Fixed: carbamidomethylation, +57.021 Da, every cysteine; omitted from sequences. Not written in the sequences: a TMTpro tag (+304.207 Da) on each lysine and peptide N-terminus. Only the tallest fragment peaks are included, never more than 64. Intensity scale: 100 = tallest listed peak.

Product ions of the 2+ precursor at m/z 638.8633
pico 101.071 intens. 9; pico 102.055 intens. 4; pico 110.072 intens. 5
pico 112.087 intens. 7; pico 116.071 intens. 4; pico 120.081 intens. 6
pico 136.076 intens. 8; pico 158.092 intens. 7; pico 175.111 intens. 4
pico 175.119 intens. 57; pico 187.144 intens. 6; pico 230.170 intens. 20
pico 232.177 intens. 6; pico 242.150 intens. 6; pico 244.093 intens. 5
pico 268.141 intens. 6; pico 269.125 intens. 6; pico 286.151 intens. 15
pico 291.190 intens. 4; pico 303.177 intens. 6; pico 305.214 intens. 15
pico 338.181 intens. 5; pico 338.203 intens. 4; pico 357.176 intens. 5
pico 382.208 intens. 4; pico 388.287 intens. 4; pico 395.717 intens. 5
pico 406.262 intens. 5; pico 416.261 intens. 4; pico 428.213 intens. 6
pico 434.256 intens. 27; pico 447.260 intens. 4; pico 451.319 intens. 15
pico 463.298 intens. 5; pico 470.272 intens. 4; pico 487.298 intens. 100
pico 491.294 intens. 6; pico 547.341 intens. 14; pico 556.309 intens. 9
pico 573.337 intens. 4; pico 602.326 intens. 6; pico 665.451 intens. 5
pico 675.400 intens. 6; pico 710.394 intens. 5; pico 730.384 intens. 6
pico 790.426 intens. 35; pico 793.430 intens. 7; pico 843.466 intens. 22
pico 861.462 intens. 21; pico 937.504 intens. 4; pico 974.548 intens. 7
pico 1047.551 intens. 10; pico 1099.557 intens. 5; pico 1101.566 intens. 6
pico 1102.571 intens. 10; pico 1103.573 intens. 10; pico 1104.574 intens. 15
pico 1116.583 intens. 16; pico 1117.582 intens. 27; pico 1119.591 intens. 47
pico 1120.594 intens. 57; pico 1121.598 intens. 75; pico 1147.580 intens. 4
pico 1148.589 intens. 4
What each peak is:
- y1 +R, 175.119
- y2 +Q, 303.177
- y3 +L, 416.261
- y4 +A, 487.298
- y5 +D, 602.326
- y6 +Q, 730.384
- y7 +I, 843.466
- b1 +E, 434.256
- b2 +I, 547.341
- b3 +Q, 675.400
- b4 +D, 790.426
- b5 +A, 861.462
- b6 +L, 974.548
- y1-NH3, 158.092
- y2-NH3, 286.151
- y4-NH3, 470.272
- a1, 406.262
- internal IQ, 242.150
- internal QD, 244.093
- internal IQD, 357.176
- internal IQDA, 428.213
- Imm-Q, 101.071
- Imm-E, 102.055
- Imm-R-NH3, 112.087
- tag ion, 305.214
Assignment: EIQDALQR
Estimated confidence: 0.99
Modifications: only the fixed ones | Chemical formula: C48[13C]7H94N14[15N]2O18 | Theoretical neutral mass: 1275.7108 Da | Precursor mass error: +1.0 ppm | Backbone bonds with an ion: 7 of 7 | Neutral mass: 1275.712 Da | Residues the ladder does not order: none

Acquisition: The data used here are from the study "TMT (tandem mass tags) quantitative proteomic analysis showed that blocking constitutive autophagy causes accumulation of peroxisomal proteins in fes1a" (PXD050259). Sample origin: Arabidopsis thaliana. Sample details: material: seedlings; medium: MS solid medium. Peptides were generated by digestion with trypsin. Instrument used: Q Exactive HF. Fragmentation used: HCD.